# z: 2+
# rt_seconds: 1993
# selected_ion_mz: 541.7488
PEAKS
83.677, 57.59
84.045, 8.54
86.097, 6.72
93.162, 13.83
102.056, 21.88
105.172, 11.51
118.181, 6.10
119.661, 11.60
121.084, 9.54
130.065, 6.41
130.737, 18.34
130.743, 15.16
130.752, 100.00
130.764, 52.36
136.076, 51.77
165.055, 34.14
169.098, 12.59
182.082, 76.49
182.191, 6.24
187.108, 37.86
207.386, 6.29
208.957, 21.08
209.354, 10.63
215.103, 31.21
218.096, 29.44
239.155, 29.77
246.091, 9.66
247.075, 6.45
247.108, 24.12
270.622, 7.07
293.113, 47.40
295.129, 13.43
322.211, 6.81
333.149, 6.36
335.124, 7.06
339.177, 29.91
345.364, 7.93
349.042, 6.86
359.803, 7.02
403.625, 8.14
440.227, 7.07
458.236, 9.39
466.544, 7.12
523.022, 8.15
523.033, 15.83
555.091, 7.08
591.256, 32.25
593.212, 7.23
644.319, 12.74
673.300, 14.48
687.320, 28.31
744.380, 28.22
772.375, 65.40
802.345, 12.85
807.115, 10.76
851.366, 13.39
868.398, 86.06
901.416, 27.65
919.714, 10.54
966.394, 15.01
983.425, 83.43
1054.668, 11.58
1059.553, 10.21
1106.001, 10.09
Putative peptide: VDSRWQEY
Assignment confidence: confident
Mods: none
Formula: C48H67N13O16
Calculated monoisotopic mass: 1081.4829 Da
Matched intensity: 44%
Backbone bonds with an ion: 6 of 7
Order not shown by the fragments: S3-R4
Matched peaks:
182.08	y1
868.40	y6
983.43	y7
215.10	b2
458.24	b4
644.32	b5
772.38	b6
901.42	b7
293.11	y2-H2O
851.37	y6-NH3
966.39	y7-NH3
440.23	b4-H2O
187.11	a2
744.38	a6
84.05	imm(E-H2O)
102.06	imm(E)
136.08	imm(Y)

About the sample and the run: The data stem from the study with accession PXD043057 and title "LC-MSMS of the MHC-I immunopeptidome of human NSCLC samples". Source species: Homo sapiens. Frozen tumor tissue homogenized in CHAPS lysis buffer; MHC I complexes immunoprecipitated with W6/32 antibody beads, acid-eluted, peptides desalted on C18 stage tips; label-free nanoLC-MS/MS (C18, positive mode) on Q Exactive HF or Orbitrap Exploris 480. Sample details: material: lung tumor tissue; clinical group: non-small cell lung carcinoma; extract: MHC class I immunoprecipitation (W6/32), eluted peptides. Digestion protocol: none (no protease).